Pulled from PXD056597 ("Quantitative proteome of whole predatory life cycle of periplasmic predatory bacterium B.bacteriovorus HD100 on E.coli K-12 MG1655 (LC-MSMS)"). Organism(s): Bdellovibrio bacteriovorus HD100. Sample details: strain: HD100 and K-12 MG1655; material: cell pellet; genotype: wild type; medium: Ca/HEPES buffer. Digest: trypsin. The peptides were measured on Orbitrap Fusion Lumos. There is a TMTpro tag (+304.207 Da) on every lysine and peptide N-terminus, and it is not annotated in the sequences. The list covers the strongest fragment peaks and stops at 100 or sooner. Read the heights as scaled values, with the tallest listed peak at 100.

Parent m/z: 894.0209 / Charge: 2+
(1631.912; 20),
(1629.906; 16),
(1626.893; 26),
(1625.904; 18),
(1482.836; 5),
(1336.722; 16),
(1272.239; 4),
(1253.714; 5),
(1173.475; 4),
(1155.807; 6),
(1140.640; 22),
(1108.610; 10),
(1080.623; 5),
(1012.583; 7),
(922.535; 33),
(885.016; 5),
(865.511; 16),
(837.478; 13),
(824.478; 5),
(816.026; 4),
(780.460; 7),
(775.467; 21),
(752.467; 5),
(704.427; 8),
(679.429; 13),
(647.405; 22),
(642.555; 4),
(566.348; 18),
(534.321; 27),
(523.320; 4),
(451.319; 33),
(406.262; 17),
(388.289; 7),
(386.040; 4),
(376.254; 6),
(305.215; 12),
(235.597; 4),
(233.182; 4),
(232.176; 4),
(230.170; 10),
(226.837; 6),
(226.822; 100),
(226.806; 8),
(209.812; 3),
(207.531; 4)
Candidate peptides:
* TQIGAFWLDK	secure, 99%
Molecular formula: C72[13C]14H133N15[15N]4O21
Bond coverage: 9 of 9
Source protein: GDP-mannose pyrophosphatase (nudF, Q6MIH8)
Position in protein: 166-175
Precursor neutral mass: 1786.027 Da
Peaks accounted for: 305.215 is cleaved tag | 406.262 is b1 | 451.319 is y1 | 534.321 is b2 | 566.348 is y2 | 647.405 is b3 | 679.429 is y3 | 704.427 is b4 | 775.467 is b5 | 865.511 is y4 | 885.016 is precursor-H2O 2+ | 922.535 is b6 | 1012.583 is y5 | 1080.623 is a7 | 1108.610 is b7 | 1140.640 is y7 | 1253.714 is y8 | 1336.722 is b9